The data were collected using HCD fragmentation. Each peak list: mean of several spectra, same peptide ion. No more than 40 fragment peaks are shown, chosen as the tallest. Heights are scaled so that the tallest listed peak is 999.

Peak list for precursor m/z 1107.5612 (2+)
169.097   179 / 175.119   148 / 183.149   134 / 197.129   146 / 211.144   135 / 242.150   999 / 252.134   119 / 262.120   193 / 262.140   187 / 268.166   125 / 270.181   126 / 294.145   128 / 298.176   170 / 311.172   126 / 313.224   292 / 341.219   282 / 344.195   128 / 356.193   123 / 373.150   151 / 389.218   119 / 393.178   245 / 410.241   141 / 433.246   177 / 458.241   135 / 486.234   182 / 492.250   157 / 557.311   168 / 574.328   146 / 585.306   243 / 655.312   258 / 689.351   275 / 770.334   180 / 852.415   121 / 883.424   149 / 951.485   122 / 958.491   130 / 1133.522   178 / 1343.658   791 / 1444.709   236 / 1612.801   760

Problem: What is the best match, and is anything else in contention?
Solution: AGLVFNPATPLSYLDYVMDK (confidence 99%)

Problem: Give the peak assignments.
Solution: 262.140 [y2 +DK] | 393.178 [y3 +M] | 492.250 [y4 +V] | 655.312 [y5 +Y] | 770.334 [y6 +D] | 883.424 [y7 +L] | 1133.522 [y9 +SY] | 1343.658 [y11 +PL] | 1444.709 [y12 +T] | 1612.801 [y14 +PA] | 242.150 [b3 +AGL] | 341.219 [b4 +V] | 585.306 [b6-NH3] | 313.224 [a4] | 169.097 [PA internal] | 183.149 [PL-CO internal] | 211.144 [PL internal] | 262.120 [FN internal] | 270.181 [GLV internal] | 298.176 [PLS internal] | 458.241 [VFNP internal] | 574.328 [PLSYL internal] | 689.351 [PLSYLD internal]

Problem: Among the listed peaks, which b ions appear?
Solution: b3 and b4.

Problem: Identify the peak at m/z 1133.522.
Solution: mz=1133.522; ion=y9; description=the last 9 residues (SYLDYVMDK), charge 1+

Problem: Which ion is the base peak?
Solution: The ion at m/z 242.150 is b3, corresponding to the first 3 residues (AGL), charge 1+.